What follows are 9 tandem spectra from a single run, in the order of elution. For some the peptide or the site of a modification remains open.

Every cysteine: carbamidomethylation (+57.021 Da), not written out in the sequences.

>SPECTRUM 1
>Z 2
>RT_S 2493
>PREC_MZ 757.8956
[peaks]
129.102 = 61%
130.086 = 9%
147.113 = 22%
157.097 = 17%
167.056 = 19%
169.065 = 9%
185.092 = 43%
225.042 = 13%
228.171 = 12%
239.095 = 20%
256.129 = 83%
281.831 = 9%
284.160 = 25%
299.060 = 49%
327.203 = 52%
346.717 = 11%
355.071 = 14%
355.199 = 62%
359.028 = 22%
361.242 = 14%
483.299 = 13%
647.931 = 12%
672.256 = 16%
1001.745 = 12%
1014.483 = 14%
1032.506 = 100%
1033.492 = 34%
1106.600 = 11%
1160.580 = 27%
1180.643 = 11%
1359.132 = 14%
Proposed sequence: AP[+15.9949]AVKPTCPTDTLK
Posterior probability: 40%
Matched peaks: y1-H2O 129.102; y1-NH3 130.086; y1 147.113; a2 157.097; b2 185.092; int. VK 228.171; b3 256.129; int. P[+15.9949]AV 284.160; a4 327.203; b4 355.199; y3 361.242; b5 483.299; y9-H2O 1014.483; y9 1032.506; y10 1160.580

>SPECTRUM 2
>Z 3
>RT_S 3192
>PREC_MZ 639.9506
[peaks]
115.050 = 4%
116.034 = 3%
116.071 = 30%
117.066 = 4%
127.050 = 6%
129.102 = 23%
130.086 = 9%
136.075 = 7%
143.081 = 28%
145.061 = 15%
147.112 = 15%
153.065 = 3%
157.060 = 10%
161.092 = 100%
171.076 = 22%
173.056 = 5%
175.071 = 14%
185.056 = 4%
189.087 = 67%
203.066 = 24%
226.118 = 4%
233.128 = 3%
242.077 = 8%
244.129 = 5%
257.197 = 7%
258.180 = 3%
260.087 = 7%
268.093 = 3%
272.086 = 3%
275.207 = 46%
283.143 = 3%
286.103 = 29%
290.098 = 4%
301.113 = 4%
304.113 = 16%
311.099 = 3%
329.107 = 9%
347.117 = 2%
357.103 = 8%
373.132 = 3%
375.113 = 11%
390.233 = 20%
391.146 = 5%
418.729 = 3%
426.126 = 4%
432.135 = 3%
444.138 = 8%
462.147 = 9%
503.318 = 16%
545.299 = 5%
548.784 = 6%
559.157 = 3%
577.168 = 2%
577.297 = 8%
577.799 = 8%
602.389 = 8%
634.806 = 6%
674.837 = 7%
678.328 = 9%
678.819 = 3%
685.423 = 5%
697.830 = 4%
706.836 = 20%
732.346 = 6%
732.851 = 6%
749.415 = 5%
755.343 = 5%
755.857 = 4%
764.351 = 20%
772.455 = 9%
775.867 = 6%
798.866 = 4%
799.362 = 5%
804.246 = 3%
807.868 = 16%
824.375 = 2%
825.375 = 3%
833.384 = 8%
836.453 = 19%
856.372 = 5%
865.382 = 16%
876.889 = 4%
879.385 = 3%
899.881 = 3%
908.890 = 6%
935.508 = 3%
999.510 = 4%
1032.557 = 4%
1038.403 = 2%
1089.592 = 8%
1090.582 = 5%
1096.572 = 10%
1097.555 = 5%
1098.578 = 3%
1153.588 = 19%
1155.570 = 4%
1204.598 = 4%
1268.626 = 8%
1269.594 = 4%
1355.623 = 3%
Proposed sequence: TSDSN[+0.9840]GSDGPYSM[+15.9949]VLDKK
Posterior probability: 99%
Matched peaks: int. GS-CO 117.066; int. GS-H2O 127.050; y1-H2O 129.102; y1-NH3 130.086; imm Y 136.075; int. GS 145.061; y1 147.112; a2 161.092; b2-H2O 171.076; int. N[+0.9840]G 173.056; int. SD-CO 175.071; int. SD-H2O 185.056; b2 189.087; int. SD 203.066; int. SN[+0.9840]G-H2O 242.077; int. DK 244.129; y2-H2O 257.197; y2-NH3 258.180; int. SN[+0.9840]G 260.087; int. SDS-H2O 272.086; y2 275.207; b3-H2O 286.103; int. SDS 290.098; b3 304.113; int. SN[+0.9840]GS 347.117; b4-H2O 373.132; int. DSN[+0.9840]G 375.113; y3 390.233; b4 391.146; y7++ 418.729; y4 503.318; y10-CH4SO++ 545.299; y9++ 548.784; y10++ 577.297; y10++ isotope 577.799; y5 602.389; y11++ 634.806; y13-CH4SO++ 674.837; y12++ 678.328; y6-CH4SO 685.423; y13-H2O++ 697.830; y13++ 706.836; y6 749.415; y14-H2O++ 755.343; y14++ 764.351; y7-CH4SO 772.455; y15-CH4SO++ 775.867; y15-H2O++ 798.866; y15-NH3++ 799.362; y15++ 807.868; y16-CH4SO++ 833.384; y7 836.453; y16-H2O++ 856.372; y16++ 865.382; y17-H2O++ 899.881; y17++ 908.890; y8 999.510; y10-CH4SO 1089.592; y9 1096.572; y10 1153.588; y11 1268.626

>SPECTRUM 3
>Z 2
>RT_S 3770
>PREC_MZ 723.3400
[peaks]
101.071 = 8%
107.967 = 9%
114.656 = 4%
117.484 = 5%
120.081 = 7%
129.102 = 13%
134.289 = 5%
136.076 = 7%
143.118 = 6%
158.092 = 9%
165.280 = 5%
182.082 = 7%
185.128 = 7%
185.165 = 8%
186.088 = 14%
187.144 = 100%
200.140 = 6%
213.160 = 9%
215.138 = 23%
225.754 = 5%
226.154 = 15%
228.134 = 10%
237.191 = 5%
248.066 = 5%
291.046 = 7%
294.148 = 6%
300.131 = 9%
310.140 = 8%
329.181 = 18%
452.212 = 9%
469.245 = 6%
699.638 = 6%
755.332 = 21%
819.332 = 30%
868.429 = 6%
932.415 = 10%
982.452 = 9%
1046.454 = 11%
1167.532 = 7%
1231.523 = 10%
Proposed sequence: TINANIGM[+31.9898]FGTM[+15.9949]K
Posterior probability: 85%
Matched peaks: imm F 120.081; y1-H2O 129.102; int. NA-CO 158.092; int. NA 186.088; a2 187.144; int. IN-CO 200.140; b2 215.138; int. IN 228.134; y2 294.148; int. NAN 300.131; b3 329.181; y4 452.212; y7-CH4SO 755.332; y7 819.332; y8 932.415; y9 1046.454; y11-CH4SO 1167.532; y11 1231.523

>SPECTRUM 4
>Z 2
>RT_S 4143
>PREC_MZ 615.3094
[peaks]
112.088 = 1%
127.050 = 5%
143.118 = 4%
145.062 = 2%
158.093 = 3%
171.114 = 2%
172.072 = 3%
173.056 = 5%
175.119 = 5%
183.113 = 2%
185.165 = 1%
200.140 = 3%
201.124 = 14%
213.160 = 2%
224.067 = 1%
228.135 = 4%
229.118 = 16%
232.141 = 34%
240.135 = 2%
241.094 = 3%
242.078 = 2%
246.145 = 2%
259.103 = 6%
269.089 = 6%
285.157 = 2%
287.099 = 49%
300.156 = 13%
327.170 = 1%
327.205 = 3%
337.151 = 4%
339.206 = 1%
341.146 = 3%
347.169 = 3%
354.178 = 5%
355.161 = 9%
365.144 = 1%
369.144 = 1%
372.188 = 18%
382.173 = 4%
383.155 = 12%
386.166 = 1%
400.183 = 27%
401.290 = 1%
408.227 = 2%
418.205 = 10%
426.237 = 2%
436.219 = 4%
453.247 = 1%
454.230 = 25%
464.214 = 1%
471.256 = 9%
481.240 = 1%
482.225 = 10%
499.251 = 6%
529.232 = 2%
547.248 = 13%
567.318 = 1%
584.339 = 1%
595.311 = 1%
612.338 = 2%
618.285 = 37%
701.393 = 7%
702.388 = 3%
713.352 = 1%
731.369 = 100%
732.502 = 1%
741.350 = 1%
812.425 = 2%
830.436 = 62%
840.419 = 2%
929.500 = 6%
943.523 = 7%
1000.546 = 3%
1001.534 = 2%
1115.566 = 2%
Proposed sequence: N[+0.9840]GNLVLAEADGR
Posterior probability: 65%
Alternative assignments: NGN[+0.9840]LVLAEADGR (30%)
The fragments leave the site open.
Matched peaks (top candidate): imm R-NH3 112.088; a2 145.062; y1-NH3 158.093; int. GN 172.072; b2 173.056; y1 175.119; int. LV-CO 185.165; int. NL-CO 200.140; int. LV 213.160; int. NL 228.135; y2 232.141; a3 259.103; b3-H2O 269.089; int. GNL 285.157; b3 287.099; int. NLV 327.205; y3 347.169; a4 372.188; b4-H2O 382.173; b4-NH3 383.155; b4 400.183; y4 418.205; a5 471.256; b5-H2O 481.240; b5-NH3 482.225; b5 499.251; y5-H2O 529.232; y5 547.248; a6 584.339; b6-NH3 595.311; b6 612.338; y6 618.285; y7-H2O 713.352; y7 731.369; y8 830.436; y9 943.523

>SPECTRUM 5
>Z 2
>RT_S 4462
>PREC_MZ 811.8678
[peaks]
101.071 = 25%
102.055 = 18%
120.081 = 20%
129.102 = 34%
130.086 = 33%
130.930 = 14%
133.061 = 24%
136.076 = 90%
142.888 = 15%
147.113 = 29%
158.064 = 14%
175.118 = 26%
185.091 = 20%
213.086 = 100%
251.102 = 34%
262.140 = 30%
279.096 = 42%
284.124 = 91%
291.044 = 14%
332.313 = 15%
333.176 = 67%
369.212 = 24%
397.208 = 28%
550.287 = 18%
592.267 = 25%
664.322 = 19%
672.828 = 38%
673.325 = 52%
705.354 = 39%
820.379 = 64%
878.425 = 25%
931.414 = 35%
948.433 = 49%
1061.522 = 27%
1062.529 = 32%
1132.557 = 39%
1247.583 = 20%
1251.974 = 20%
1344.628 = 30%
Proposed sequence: YDPDALQDLCVADK
Posterior probability: 99%
Matched peaks: imm Q 101.071; y1-H2O 129.102; y1-NH3 130.086; imm Y 136.076; y1 147.113; int. DP-CO 185.091; int. DP 213.086; a2 251.102; y2 262.140; b2 279.096; int. PDA 284.124; y3 333.176; int. PDAL 397.208; y5 592.267; y12-NH3++ 664.322; y12++ 672.828; y12++ isotope 673.325; y6 705.354; y7 820.379; y8-NH3 931.414; y8 948.433; y9 1061.522; y9 isotope 1062.529; y10 1132.557; y11 1247.583; y12 1344.628

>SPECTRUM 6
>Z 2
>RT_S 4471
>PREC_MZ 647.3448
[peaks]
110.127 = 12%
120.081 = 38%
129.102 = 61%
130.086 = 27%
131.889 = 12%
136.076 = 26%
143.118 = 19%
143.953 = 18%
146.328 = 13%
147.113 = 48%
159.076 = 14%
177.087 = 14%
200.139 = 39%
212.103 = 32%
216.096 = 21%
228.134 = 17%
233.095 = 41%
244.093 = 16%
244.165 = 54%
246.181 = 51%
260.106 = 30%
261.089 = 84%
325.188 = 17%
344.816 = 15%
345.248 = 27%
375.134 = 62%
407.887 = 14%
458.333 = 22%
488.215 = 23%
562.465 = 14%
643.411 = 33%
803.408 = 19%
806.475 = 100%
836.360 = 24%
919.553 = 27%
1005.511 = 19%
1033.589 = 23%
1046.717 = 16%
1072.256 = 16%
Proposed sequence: M[+31.9898]PNIYNALVVK
Posterior probability: 90%
Matched peaks: y1-H2O 129.102; y1-NH3 130.086; imm Y 136.076; y1 147.113; int. NI-CO 200.139; int. PN 212.103; int. NI 228.134; a2 233.095; y2 246.181; b2 261.089; int. PNI 325.188; y3 345.248; b3 375.134; y4 458.333; b4 488.215; y6 643.411; y7 806.475; b7 836.360; y8 919.553

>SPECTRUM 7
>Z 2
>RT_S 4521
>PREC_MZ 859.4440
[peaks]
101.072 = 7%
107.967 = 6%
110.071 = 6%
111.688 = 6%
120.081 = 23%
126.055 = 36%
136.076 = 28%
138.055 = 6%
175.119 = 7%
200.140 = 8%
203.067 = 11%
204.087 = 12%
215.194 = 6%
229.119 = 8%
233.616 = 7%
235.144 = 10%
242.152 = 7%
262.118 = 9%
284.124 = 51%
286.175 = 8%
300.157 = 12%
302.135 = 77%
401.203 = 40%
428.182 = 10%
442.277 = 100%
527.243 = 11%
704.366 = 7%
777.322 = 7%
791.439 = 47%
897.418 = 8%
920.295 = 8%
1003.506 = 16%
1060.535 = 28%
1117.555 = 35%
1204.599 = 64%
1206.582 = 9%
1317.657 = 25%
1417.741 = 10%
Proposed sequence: no reliable match

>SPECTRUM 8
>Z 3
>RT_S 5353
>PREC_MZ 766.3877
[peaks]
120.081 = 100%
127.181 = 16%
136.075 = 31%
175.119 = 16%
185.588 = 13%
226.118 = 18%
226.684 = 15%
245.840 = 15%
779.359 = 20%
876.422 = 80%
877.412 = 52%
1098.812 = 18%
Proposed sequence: VGTTLATDVLQSSFPPSSGEFR picked at isotope +1
Posterior probability: 60%
Matched peaks: imm F 120.081; y1 175.119; y3++ 226.118; y7 779.359; y8 876.422; y16++ 877.412

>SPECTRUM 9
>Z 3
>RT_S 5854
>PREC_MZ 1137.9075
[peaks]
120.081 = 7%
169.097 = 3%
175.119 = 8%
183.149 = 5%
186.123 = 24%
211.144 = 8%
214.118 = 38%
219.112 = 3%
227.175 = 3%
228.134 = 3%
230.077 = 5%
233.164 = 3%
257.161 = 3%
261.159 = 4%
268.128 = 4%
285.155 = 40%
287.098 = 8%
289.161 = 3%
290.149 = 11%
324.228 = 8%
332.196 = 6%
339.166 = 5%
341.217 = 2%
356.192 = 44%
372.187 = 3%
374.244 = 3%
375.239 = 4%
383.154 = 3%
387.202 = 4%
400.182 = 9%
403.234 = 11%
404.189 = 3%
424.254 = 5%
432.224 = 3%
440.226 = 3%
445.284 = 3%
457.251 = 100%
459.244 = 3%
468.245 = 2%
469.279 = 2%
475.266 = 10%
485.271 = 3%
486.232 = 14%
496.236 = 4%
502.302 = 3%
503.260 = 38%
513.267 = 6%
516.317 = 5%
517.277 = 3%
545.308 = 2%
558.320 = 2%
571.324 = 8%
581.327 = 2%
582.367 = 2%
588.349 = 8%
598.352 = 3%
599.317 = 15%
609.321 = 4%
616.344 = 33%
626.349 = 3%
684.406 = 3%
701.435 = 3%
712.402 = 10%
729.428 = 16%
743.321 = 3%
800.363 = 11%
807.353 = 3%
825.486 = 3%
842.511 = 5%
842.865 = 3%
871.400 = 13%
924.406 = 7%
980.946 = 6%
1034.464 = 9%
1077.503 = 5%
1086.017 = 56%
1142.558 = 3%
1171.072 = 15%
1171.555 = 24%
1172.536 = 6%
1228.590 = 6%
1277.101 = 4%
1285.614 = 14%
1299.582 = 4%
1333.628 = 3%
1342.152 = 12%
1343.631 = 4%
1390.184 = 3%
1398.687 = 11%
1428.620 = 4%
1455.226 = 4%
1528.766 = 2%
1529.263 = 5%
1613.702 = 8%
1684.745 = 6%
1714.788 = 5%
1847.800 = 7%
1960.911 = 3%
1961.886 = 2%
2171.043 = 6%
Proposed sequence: GINAVTNFEMNRYDIEAVMNSSLLVGGAAAKR
Posterior probability: 40%
Matched peaks: imm F 120.081; y1 175.119; int. VGG 214.118; a3 257.161; b3-NH3 268.128; b3 285.155; b4-NH3 339.166; b4 356.192; y3 374.244; y4 445.284; y5 516.317; y8-NH3 712.402; y8 729.428; y9-NH3 825.486; y9 842.511; b10 1077.503; b23-NH3++ 1277.101; b23++ 1285.614; b24-NH3++ 1333.628; b24++ 1342.152; y28++ 1528.766; y28++ isotope 1529.263

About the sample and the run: Organisms in this study: Physcomitrium patens and Arabidopsis thaliana. The proteins had been digested by trypsin. Analysis was carried out on Q Exactive.